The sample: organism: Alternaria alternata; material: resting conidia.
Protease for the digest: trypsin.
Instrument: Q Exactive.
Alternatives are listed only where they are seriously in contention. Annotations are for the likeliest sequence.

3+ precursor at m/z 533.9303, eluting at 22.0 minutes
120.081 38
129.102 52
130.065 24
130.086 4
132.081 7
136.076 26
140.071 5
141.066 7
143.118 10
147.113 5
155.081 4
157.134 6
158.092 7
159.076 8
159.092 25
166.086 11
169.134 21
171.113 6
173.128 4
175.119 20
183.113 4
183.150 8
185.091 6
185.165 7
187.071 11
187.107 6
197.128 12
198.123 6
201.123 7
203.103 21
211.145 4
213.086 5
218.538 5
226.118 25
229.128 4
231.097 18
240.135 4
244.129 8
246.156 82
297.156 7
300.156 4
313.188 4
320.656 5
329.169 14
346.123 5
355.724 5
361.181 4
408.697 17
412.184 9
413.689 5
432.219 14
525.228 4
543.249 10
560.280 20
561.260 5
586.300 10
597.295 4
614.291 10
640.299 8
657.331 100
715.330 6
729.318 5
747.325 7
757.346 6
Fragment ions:
175.119,y1
246.156,y2
361.181,y3
432.219,y4
560.280,y5
657.331,y6
329.169,y6²⁺
231.097,b2
346.123,b3
747.325,b6
158.092,y1-NH3
229.128,y2-NH3
640.299,y6-NH3
320.656,y6-NH3²⁺
213.086,b2-H2O
729.318,b6-H2O
413.689,b7-H2O²⁺
203.103,a2
159.076,internal AD-CO
169.134,internal PV-CO
187.071,internal AD
197.128,internal PV
198.123,internal PQ-CO
226.118,internal PQ
244.129,internal DK
297.156,internal PQA
412.184,internal PQAD
159.092,W immonium
Hits: {"TEDKSWPVPQADAR": "firm"}
Precursor mass error: +0.1 ppm
Backbone bonds with an ion: 9 of 13
Observed mass: 1598.769 Da
Order not shown by the fragments: T1-E2, K4-W6, P7-V8